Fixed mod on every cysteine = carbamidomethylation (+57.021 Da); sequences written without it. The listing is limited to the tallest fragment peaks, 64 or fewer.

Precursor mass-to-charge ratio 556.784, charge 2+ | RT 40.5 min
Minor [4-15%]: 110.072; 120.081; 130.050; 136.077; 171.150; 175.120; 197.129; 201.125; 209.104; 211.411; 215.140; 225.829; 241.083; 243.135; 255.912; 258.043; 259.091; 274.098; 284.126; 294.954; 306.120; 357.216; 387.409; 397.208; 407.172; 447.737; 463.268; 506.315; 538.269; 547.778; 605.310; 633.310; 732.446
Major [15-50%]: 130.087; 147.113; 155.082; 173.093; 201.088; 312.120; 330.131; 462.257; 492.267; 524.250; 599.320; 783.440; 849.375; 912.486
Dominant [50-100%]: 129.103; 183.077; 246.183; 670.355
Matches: {"EAEIAHSQ[Deamidated]VK": "secure, 99%"}
Molecular formula: C47H77N13O18
Calculated monoisotopic mass: 1111.5510 Da
Bonds covered: 8 of 9
Measured neutral mass: 1111.553 Da
Order taken from the database: S7-Q8
What each peak is: {"147.113": "y1", "246.183": "y2", "462.257": "y4", "599.320": "y5", "670.355": "y6", "783.440": "y7", "912.486": "y8", "492.267": "y9^2", "201.088": "b2", "330.131": "b3", "129.103": "y1-H2O", "130.087": "y1-NH3", "357.216": "y3-H2O", "447.737": "y8-H2O^2", "183.077": "b2-H2O", "312.120": "b3-H2O", "849.375": "b8-H2O", "173.093": "a2", "547.778": "precursor-H2O^2", "209.104": "internal AH", "215.140": "internal EI-CO", "243.135": "internal EI", "110.072": "imm. H"}

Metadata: The sample was sourced from Homo sapiens. Fragmentation type: HCD.